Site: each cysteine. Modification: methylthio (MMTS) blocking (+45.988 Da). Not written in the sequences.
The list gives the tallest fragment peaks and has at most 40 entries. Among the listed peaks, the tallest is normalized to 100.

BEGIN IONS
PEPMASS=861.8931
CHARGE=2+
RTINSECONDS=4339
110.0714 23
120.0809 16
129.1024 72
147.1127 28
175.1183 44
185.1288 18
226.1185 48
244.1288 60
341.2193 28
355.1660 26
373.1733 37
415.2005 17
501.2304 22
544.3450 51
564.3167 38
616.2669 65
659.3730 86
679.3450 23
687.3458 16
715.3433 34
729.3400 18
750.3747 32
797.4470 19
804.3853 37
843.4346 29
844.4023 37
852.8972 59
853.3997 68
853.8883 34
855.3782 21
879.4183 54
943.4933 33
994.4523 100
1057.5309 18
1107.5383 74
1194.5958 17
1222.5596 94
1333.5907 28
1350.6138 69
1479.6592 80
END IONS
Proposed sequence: DKEQDLDEADELFR
Match confidence: secure, 99%
PTMs: none; Calculated mass: 1721.7744 Da; Error: -1.6 ppm; Matched intensity: 65%; Backbone bonds with an ion: 11 of 13; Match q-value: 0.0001; Observed mass: 1721.772 Da; Residues whose order the peaks leave open: E11-F13
Ion assignments: Imm-F 120.0809 | y1 175.1183 | b2-H2O 226.1185 | b2 244.1288 | b3-H2O 355.1660 | b3 373.1733 | b4 501.2304 | y4 564.3167 | b5 616.2669 | y5 679.3450 | b6 729.3400 | y6 750.3747 | y13 2+ 804.3853 | precursor-H2O 2+ 852.8972 | precursor-H2O 2+ isotope 853.3997 | y7 879.4183 | y8 994.4523 | y9 1107.5383 | y10 1222.5596 | y11-NH3 1333.5907 | y11 1350.6138 | y12 1479.6592

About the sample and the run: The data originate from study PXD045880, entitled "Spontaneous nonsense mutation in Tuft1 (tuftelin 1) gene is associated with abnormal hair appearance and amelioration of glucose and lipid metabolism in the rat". Sample origin: Rattus norvegicus. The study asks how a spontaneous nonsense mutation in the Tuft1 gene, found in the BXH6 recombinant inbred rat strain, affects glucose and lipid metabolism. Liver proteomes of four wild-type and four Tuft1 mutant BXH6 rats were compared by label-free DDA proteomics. Recorded for this sample: strain: BXH6 recombinant inbred; material: liver; genotype: Tuft1 nonsense mutant. Digestion: trypsin. The spectra come from Orbitrap Exploris 480, and fragmentation was by HCD.